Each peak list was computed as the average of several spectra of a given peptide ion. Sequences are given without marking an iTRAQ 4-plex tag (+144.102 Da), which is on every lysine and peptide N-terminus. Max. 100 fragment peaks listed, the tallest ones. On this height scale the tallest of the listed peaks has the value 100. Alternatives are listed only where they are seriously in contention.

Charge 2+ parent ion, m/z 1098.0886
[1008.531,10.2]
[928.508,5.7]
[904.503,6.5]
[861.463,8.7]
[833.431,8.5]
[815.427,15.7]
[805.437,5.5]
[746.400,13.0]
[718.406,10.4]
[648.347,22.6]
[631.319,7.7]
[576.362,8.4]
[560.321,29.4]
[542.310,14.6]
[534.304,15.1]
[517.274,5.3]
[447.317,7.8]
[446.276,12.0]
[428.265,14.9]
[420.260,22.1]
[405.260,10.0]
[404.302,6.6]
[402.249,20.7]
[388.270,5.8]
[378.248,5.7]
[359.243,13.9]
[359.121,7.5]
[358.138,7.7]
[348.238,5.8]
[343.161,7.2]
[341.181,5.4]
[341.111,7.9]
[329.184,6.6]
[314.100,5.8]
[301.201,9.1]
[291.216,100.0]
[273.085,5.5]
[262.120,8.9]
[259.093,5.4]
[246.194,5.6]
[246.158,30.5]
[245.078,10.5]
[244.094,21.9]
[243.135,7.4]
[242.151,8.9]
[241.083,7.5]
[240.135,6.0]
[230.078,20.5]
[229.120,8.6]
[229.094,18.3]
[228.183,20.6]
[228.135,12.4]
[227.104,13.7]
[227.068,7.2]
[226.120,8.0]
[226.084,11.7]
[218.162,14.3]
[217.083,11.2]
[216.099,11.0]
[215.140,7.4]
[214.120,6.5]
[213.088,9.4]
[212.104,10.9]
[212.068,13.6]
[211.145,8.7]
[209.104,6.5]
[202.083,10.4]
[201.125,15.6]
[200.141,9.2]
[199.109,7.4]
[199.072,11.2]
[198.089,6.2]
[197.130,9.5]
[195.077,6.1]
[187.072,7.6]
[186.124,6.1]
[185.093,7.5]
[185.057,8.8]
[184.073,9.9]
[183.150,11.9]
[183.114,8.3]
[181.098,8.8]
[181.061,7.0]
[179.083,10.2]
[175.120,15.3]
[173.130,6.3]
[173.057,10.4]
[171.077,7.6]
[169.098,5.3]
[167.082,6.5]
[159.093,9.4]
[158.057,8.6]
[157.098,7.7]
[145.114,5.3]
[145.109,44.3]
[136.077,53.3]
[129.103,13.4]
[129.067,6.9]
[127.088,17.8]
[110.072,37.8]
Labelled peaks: [(291.216, "y_1"), (145.109, "intact tag"), (246.158, "b_1"), (560.321, "b_4"), (648.347, "y_4"), (420.260, "y_2"), (402.249, "y_2-H2O"), (815.427, "b_6-H2O"), (534.304, "y_3"), (428.265, "b_3-H2O"), (542.310, "b_4-H2O"), (218.162, "a_1"), (359.243, "b_2"), (746.400, "b_5"), (446.276, "b_3"), (718.406, "a_5"), (1008.531, "y_7"), (159.093, "imm(W)"), (861.463, "y_6"), (833.431, "b_6"), (358.138, "NNE internal"), (631.319, "y_4-NH3"), (329.184, "SIQ internal"), (928.508, "b_7-H2O"), (805.437, "a_6"), (517.274, "y_3-NH3")]
Hits:
1. TISNWSIQIFNVNNEK | near certain
Theoretical neutral mass: 2194.1626 Da
Bond coverage: 12 of 15
Order not fixed by the main ion series: I7-I9, N11-V12

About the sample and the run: Organism(s): Plasmodium falciparum. Method used for fragmentation: HCD.